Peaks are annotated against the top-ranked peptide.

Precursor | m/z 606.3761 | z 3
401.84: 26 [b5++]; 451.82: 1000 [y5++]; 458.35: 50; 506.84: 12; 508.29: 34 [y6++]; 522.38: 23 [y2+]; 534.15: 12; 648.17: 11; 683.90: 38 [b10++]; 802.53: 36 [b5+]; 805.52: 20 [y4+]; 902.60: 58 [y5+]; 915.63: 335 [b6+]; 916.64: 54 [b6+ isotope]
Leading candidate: [+304.2071]-LGDVILPPWAK[+304.2071], probability 99%
Monoisotopic mass: 1816.1108 Da
Precursor error: -2.4 ppm
Source protein: WD repeat and FYVE domain-containing protein 3 (WDFY3, Q8IZQ1)
Protein's organism: Homo sapiens
Stretches of unproven order: L1-I5, P8-W9

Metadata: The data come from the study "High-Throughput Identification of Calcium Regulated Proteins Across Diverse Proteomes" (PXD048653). Sample: Homo sapiens. Conditions of this sample: strain: HEK293T; material: cell lysate, soluble fraction after heating; treatment: thermal gradient 42-62 °C (PISA); fraction: 3. The digest was prepared with trypsin. Measured on Orbitrap Eclipse (CID). MS2 resolution: low (0.5 m/z tolerance).